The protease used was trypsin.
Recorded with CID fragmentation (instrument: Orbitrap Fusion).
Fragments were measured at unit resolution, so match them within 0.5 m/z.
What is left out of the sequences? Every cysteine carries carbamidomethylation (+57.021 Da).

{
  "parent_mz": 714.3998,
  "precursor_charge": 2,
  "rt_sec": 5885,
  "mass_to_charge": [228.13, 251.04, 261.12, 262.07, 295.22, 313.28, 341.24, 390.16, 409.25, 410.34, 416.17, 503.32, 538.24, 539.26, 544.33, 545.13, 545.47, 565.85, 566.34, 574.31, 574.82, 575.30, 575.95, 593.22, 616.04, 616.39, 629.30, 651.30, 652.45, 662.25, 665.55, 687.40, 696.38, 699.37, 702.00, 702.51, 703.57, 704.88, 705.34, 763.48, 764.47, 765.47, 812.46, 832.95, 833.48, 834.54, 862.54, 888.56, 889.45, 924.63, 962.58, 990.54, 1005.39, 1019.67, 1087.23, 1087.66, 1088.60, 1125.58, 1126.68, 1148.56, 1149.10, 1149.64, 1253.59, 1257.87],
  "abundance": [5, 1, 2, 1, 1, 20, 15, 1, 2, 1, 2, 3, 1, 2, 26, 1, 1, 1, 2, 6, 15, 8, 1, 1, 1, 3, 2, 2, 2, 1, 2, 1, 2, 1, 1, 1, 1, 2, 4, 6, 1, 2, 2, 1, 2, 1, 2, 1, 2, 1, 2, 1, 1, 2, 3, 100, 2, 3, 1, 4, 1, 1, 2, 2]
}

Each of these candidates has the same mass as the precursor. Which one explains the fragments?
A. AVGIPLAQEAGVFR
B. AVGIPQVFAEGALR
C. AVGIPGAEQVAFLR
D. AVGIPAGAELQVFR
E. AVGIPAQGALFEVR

B, which is AVGIPQVFAEGALR. Matched b and y ions by option: 8 for A, 16 for B, 10 for C, 11 for D and 9 for E.

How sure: 99%
Interpreted peaks:
y10 1087.66
y10++ 544.33
a4 313.28
b4 341.24
y7 763.48
b3 228.13
prec-H2O++ 705.34
y6 616.39
y8 862.54
b7 665.55
y4 416.17
y12++ 629.30
y10 M+1 1088.60
y7 M+1 764.47